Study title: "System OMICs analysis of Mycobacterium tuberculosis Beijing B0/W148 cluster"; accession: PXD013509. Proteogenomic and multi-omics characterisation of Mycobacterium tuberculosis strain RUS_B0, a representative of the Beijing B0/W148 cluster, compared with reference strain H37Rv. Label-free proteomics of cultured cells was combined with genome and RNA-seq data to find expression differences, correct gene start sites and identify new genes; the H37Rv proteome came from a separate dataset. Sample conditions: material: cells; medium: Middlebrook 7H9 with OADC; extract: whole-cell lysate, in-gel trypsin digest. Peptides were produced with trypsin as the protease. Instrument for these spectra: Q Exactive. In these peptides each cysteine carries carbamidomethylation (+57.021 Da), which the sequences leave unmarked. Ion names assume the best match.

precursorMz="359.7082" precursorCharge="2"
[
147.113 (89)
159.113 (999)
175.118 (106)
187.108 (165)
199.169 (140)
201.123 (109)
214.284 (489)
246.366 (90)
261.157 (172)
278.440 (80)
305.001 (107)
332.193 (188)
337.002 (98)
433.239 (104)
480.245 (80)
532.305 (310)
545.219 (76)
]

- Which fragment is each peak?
  159.113 = a2+; 532.305 = y5+; 332.193 = y3+; 261.157 = y2+; 187.108 = b2+; 201.123 = int(VT); 433.239 = y4+; 147.113 = y1+

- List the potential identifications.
  * SVVTANK - almost certain, 99%

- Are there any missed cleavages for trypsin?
  Missed sites: 0.